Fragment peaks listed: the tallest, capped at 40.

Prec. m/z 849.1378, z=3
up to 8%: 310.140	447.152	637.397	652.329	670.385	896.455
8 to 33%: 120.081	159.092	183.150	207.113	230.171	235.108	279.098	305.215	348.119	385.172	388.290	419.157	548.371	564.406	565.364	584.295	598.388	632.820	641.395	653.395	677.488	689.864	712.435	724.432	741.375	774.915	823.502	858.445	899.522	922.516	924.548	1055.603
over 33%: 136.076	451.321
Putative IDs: {"(+304.21)-HVEMGPPDPILGVTEAFK(+304.21)": "90%"}
Chemical formula: C104[13C]14H187N23[15N]4O32S
Calculated monoisotopic mass: 2544.3907 Da
Precursor mass error: +0.3 ppm
Intensity explained: 36%
Bond coverage: 8 of 17
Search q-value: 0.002
Organism: Mus musculus
Neutral mass: 2544.392 Da
Cleavage: one end was not made by the enzyme
Order not shown by the fragments: H1-E3, M4-G5, P6-D8, G12-V13, T14-A16
Peaks accounted for: 120.081 -> imm(F) | 305.215 -> intact tag | 310.140 -> internal-PPD | 451.321 -> y1 | 584.295 -> b8 2+ | 598.388 -> y2 | 632.820 -> b9 2+ | 641.395 -> y9 2+ | 670.385 -> b3 | 858.445 -> b5 | 899.522 -> y5 | 1055.603 -> y7

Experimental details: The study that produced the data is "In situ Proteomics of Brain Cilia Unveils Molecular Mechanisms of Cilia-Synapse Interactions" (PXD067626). organism=Mus musculus. Sample conditions: extract: streptavidin-enriched biotinylated proteins; fraction: fraction 6. Peptides were generated by digestion with trypsin. Fragmentation mode: HCD.